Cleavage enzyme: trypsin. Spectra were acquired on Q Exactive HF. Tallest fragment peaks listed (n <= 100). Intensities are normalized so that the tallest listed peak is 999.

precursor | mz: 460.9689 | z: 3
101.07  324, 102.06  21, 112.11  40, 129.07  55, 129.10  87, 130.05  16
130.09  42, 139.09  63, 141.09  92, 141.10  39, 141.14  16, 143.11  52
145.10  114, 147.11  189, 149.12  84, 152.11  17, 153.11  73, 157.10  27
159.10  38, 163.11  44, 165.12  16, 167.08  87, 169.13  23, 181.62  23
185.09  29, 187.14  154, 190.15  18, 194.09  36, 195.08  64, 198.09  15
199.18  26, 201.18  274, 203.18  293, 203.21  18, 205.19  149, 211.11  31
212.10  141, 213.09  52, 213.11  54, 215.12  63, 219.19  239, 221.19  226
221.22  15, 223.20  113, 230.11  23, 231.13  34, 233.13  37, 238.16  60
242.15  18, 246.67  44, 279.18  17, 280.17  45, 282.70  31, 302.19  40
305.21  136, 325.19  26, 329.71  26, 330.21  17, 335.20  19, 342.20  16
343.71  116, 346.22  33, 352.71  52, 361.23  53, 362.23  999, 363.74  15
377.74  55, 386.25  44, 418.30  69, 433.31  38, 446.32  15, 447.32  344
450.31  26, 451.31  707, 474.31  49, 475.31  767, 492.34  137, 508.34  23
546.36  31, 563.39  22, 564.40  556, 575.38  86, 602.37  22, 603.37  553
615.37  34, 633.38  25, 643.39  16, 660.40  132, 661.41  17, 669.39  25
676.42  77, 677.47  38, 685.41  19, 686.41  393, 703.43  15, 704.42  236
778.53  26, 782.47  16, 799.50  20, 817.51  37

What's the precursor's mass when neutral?
That works out to 1379.885 Da: (m/z − 1.00728) × 3.

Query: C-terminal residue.
Lysine, i.e. K.

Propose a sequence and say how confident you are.
(itraq8)-GLQTILK(itraq8)
Conf.: confident

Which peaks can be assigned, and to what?
imm. Q 101.07
int(QT-H2O) 212.10
int(QT) 230.11
y(2)++ 282.70
intact tag 305.21
b(1) 362.23
y(1)-H2O 433.31
a(2) 447.32
y(1) 451.31
b(2) 475.31
y(2) 564.40
a(3) 575.38
b(3) 603.37
a(4) 676.42
y(3) 677.47
b(4)-H2O 686.41
b(4) 704.42
y(4) 778.53
b(5)-H2O 799.50
b(5) 817.51

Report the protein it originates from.
Trifunctional enzyme subunit alpha, mitochondrial (A0A8C2S4R9), residues 387 to 393 (not unique: other genes encoding it, 3).

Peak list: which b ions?
b1, b2, b3, b4 and b5.